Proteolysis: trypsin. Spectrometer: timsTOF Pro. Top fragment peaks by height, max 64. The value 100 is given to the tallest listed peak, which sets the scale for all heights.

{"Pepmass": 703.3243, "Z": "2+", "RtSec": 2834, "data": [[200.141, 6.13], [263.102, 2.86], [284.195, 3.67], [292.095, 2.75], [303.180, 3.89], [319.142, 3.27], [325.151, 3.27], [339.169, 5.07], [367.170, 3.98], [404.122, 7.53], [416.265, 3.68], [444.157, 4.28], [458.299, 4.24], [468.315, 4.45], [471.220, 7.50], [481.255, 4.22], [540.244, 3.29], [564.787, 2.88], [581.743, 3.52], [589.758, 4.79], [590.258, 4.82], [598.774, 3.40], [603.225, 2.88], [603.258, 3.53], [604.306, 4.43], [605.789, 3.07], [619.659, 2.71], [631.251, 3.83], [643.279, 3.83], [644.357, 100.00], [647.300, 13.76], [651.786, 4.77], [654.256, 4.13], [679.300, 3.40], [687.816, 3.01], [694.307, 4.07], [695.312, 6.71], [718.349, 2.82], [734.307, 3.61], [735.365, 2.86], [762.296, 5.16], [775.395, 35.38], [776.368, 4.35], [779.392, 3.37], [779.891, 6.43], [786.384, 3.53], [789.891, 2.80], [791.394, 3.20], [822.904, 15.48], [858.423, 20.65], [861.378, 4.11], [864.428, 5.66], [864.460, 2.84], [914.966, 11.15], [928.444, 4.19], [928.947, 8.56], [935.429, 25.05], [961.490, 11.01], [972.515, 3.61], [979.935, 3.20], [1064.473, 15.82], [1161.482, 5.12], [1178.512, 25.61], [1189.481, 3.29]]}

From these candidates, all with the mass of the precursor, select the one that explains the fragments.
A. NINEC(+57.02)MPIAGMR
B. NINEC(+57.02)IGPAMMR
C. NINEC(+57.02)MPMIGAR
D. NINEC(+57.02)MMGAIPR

NINEC(+57.02)MPMIGAR, candidate C. Per candidate, the matched b and y ions number 9 for A, 7 for B, 11 for C and 9 for D.

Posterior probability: 99%
Marked peaks: {"303.180": "y(3)", "416.265": "y(4)", "644.357": "y(6)", "775.395": "y(7)", "935.429": "y(8)", "1064.473": "y(9)", "1178.512": "y(10)", "589.758": "y(10)++", "471.220": "b(4)", "631.251": "b(5)", "762.296": "b(6)", "1161.482": "y(10)-NH3", "325.151": "b(3)-NH3", "200.141": "a(2)", "603.258": "a(5)", "404.122": "internal NEC(+57.02)", "590.258": "y(10)++ isotope"}